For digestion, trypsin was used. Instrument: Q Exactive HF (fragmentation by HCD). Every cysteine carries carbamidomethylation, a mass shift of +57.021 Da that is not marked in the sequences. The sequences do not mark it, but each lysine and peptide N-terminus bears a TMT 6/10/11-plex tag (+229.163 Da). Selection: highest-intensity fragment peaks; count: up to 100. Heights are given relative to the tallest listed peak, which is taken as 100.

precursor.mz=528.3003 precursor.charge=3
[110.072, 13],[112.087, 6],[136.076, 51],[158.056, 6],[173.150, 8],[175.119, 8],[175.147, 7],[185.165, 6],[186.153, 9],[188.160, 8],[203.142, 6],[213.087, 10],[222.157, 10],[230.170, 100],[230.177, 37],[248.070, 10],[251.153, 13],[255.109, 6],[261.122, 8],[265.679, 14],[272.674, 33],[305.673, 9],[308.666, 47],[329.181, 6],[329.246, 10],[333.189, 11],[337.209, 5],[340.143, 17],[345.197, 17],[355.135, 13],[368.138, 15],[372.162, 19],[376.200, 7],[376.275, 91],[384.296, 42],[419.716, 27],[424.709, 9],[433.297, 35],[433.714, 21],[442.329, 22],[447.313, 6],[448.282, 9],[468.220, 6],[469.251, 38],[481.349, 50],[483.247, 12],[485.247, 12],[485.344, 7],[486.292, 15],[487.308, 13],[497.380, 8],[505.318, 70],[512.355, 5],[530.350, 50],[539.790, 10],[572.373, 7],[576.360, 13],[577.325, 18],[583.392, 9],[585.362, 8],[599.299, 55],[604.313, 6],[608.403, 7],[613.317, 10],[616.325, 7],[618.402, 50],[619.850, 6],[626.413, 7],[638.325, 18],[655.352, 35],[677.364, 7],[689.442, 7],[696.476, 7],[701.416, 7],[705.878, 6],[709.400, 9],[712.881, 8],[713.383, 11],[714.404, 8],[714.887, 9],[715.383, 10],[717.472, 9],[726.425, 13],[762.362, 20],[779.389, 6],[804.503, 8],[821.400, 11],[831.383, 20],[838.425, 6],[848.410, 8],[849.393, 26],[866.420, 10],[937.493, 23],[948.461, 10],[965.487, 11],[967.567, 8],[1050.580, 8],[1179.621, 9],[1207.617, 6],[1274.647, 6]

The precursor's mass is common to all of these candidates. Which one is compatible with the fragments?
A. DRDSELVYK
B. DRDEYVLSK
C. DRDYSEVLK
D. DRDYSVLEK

D

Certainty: secure
Peak annotations: immonium R-NH3 = 112.087, immonium Y = 136.076, whole tag = 230.170, b_2²⁺ = 251.153, b_3²⁺ = 308.666, b_1 = 345.197, y_1 = 376.275, b_5-H2O²⁺ = 424.709, b_5²⁺ = 433.714, b_6²⁺ = 483.247, y_2-H2O = 487.308, y_2 = 505.318, b_7²⁺ = 539.790, b_3-NH3 = 599.299, b_8²⁺ = 604.313, b_3 = 616.325, y_3 = 618.402, y_8²⁺ = 619.850, y_4 = 717.472, b_4-NH3 = 762.362, b_4 = 779.389, y_5 = 804.503, a_5 = 838.425, b_5-H2O = 848.410, b_5-NH3 = 849.393, b_5 = 866.420, a_6 = 937.493, b_6-NH3 = 948.461, b_6 = 965.487, y_6 = 967.567, a_8 = 1179.621, b_8 = 1207.617